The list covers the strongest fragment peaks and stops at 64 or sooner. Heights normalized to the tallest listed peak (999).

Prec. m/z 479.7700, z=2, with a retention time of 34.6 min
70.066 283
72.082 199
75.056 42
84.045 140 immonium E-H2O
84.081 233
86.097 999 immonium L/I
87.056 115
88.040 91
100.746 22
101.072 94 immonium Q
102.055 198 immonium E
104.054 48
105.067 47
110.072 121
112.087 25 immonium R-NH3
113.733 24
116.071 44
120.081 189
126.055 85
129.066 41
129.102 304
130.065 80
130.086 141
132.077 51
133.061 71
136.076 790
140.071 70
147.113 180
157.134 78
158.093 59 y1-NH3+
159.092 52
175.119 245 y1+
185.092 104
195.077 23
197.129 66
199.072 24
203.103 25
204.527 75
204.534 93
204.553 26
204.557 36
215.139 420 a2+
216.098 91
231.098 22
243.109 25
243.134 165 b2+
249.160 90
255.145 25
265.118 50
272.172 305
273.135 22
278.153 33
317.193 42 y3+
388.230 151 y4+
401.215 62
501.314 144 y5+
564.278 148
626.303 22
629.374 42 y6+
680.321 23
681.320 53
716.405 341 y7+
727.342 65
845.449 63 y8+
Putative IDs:
1. LESQLAAAR [confident, 99%]
Mods: none | Formula: C40H71N13O14 | Calculated mass: 957.5243 Da | Cleavages seen: 7 of 8 | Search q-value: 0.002 | Precursor neutral mass: 957.525 Da | Order not shown by the fragments: none

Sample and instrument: The proteins had been digested by trypsin. Acquisition instrument: Q Exactive.